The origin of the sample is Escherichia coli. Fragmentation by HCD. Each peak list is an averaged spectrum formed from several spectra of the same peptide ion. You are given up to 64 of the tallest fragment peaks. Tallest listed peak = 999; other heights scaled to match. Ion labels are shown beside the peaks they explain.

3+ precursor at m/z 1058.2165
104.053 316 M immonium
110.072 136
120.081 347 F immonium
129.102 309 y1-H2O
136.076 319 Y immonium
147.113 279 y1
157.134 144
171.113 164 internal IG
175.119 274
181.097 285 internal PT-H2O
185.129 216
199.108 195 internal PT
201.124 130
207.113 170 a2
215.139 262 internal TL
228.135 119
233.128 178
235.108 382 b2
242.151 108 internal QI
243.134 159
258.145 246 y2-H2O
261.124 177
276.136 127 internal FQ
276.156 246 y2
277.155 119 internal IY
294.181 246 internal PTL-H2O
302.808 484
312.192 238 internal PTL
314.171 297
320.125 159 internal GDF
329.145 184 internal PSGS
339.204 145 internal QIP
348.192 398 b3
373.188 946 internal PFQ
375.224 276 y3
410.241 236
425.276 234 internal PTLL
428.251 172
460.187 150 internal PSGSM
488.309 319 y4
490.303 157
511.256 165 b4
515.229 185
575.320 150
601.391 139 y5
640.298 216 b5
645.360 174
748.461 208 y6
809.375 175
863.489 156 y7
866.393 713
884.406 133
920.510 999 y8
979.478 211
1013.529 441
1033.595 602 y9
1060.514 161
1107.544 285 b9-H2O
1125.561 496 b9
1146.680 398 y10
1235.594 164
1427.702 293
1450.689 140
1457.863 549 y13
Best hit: SFIYEPFQIPSGSMMPTLLIGDFILVEK
Confidence: 99%
Chemical formula: C150H230N30O41S2 | Calculated monoisotopic mass: 3171.6276 Da | Bonds covered: 16 of 27 | Source protein: Signal peptidase I (lepB, P00803) | Position in protein: 79-106 | Species: Escherichia coli | Residues whose order the peaks leave open: S1-F2, P6-I9, P10-M15, P16-L18